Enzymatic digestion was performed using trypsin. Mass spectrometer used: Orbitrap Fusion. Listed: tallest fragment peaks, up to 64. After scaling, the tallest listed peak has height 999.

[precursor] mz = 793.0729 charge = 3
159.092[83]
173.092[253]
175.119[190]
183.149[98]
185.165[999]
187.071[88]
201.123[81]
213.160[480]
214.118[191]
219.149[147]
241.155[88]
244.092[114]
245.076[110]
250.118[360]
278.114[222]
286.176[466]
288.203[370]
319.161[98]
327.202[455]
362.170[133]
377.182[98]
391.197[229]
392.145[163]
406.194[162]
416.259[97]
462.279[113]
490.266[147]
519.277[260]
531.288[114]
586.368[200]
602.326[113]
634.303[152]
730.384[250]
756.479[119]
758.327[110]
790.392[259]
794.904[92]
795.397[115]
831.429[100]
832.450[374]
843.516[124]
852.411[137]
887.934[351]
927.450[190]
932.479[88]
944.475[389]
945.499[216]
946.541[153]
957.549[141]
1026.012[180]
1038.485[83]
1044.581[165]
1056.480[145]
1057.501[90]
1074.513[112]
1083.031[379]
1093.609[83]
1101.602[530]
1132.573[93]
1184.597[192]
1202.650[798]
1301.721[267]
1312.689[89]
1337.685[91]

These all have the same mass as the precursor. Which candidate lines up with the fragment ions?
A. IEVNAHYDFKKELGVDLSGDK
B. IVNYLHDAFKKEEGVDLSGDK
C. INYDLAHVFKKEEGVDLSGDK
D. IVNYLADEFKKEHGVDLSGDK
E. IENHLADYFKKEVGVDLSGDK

Answer: D
Matching the b and y ions to the spectrum gives 6 for A, 13 for B, 7 for C, 20 for D and 6 for E.

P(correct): 99%
Labelled peaks: y3 +GDK = 319.161; y4 +S = 406.194; y5 +L = 519.277; y6 +D = 634.303; y8 +GV = 790.392; y9 +H = 927.450; y10 +E = 1056.480; y11 +K = 1184.597; y12 +K = 1312.689; y13 2+ +F = 730.384; y14 2+ +E = 794.904; y15 2+ +D = 852.411; y16 2+ +A = 887.934; y17 2+ +L = 944.475; y18 2+ +Y = 1026.012; y19 2+ +N = 1083.031; y20 2+ +V = 1132.573; b2 +IV = 213.160; b3 +N = 327.202; b4 +Y = 490.266; y10-H2O = 1038.485; y19-NH3 2+ = 1074.513; a2 = 185.165; int(AD) = 187.071; int(LS) = 201.123; int(VN) = 214.118; int(DE) = 245.076; int(NY-CO) = 250.118; int(NY) = 278.114; int(VNY) = 377.182; int(NYL) = 391.197; int(DEF) = 392.145